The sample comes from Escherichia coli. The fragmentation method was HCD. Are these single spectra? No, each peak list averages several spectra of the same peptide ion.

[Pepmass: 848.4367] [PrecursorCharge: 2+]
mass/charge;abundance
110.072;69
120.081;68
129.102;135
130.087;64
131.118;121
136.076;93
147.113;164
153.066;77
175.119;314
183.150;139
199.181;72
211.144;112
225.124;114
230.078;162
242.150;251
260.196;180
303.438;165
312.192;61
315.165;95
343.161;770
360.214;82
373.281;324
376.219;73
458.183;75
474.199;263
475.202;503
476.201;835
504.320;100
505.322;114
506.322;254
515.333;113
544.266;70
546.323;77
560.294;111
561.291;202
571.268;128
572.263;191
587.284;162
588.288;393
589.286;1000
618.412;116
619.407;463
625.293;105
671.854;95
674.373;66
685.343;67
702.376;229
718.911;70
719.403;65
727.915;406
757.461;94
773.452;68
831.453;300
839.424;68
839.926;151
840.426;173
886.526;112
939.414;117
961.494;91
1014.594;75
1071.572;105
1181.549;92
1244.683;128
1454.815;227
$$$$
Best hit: Q[-17.0265]LERDNAELENLIR [probable]
Modifications: cyclisation to pyroglutamate on Q1
Share of listed intensity explained: 13%
Bond coverage: 6 of 13
Fragment matches:
| m/z | ion |
|---|---|
| 175.119 | y1 |
| 225.124 | b2 |
| 515.333 | y4 |
| 625.293 | b5 |
| 671.854 | y11^2 |
| 757.461 | y6 |
| 839.424 | p-H2O^2 |
| 839.926 | p-NH3^2 |
| 840.426 | p-NH3^2 iso1 |
| 939.414 | b8 |
| 1071.572 | y9 |
| 1181.549 | b10 |